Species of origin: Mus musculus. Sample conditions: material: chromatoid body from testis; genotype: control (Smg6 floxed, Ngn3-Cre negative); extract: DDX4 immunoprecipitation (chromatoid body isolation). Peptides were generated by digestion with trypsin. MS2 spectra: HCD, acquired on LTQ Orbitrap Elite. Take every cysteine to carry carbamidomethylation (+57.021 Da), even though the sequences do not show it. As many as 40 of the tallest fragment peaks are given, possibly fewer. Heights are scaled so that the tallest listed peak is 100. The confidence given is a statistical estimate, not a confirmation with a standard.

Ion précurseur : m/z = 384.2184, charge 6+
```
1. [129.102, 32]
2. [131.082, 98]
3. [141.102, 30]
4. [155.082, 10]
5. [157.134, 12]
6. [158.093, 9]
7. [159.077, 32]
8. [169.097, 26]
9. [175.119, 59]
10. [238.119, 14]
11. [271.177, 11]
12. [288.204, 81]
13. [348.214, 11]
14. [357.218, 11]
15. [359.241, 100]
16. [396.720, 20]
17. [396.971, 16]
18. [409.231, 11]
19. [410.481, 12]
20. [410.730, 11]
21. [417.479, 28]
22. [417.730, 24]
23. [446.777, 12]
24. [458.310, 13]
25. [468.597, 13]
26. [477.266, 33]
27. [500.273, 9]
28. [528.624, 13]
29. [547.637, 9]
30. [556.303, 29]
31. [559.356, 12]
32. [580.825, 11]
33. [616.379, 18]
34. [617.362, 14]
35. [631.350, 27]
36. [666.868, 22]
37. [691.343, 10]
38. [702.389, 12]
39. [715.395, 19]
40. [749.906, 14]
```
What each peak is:
y1 175.119
y2 288.204
y3 359.241
y4 458.310
y5 559.356
y6 616.379
y7++ 357.218
y12++ 702.389
y12+++ 468.597
b2 159.077
y1-NH3 158.093
y2-NH3 271.177
y7-H2O++ 348.214
b3-H2O 238.119
a2 131.082
AP-CO internal 141.102
PG internal 155.082
AP internal 169.097
PHRYH internal 691.343
Top candidate: SAPATGGVKKPHRYHPGTVALR (fairly high, 90%)
Formula: C102H166N34O27; Theoretical neutral mass: 2299.2662 Da; Precursor error: +0.2 ppm; Bond coverage: 9 of 21; Source protein: Histone H3 (H3f4, A0A8I4SYN6); Protein positions: 29-50; Organism: Mus musculus; Order not fixed by the main ion series: S1-A2, P3-K10, P11-H15